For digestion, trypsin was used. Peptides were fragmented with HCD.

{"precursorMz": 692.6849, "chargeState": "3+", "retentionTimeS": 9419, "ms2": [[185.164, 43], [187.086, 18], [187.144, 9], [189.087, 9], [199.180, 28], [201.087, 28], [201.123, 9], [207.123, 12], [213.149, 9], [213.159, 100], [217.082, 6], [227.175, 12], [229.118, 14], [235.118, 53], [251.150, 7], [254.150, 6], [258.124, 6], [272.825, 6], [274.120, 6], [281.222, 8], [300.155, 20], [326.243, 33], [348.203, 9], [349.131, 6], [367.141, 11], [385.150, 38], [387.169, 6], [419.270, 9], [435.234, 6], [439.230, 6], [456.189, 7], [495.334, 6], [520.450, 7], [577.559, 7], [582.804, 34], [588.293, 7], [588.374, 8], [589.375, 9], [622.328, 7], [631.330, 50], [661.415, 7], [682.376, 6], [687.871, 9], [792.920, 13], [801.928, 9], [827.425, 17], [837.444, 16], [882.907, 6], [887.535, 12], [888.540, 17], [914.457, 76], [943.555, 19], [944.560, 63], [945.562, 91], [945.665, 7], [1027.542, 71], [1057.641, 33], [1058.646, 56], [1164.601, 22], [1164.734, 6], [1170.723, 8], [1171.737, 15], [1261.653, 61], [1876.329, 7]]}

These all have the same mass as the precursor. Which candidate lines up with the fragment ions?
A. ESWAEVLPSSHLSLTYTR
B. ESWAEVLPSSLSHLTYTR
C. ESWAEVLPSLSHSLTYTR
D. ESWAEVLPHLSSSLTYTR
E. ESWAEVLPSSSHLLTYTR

D, i.e. ESWAEVLPHLSSSLTYTR. The matched b and y ions number 9 for A, 9 for B, 9 for C, 12 for D and 9 for E.

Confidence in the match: firm, 99%
Fragment matches: 914.457 [y8] | 1027.542 [y9] | 1261.653 [y11] | 631.330 [y11^2+] | 385.150 [b3-H2O] | 582.804 [y10^2+] | 1164.601 [y10] | 300.155 [int AEV] | 827.425 [y7] | 837.444 [y15^2+] | 792.920 [y14-H2O^2+] | 189.087 [a2] | 801.928 [y14^2+] | 687.871 [y12^2+] | 348.203 [int LPH] | 456.189 [b4-H2O] | 622.328 [y11-H2O^2+] | 439.230 [y3] | 387.169 [int WAE] | 435.234 [int PHLS] | 217.082 [b2]